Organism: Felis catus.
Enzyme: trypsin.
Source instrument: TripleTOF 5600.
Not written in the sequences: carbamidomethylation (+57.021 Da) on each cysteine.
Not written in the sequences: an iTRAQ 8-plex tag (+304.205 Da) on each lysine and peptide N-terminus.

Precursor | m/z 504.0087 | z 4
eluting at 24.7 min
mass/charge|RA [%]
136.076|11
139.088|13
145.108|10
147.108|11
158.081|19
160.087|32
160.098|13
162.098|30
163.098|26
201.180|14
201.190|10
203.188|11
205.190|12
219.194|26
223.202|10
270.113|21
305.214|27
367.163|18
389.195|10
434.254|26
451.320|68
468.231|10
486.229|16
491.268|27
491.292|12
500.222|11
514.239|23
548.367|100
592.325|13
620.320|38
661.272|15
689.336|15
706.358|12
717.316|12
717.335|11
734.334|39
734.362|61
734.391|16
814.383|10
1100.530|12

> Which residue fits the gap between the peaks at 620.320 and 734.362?
Peak-to-peak difference 114.042; matches asparagine (N), residue mass 114.043.

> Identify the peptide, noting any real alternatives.
1) EGENPPDGFM(+15.99)APK: 99%

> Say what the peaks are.
mz,ion
451.320,y1 +K
548.367,y2 +P
434.254,b1 +E
491.268,b2 +G
620.320,b3 +E
734.362,b4 +N
1100.530,b8
717.335,b4-NH3
814.383,b5-NH3
592.325,a3
367.163,int(PPDG)
305.214,whole tag

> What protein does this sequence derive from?
3'-phosphoadenosine 5'-phosphosulfate synthase 2 (PAPSS2, A0ABI7WD07), residues 598 to 610.

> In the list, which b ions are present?
b1, b2, b3, b4 and b8.

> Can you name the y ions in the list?
y1 and y2.

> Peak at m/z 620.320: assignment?
m/z: 620.320 | Ion: b3 | Description: the first 3 residues (EGE), charge 1+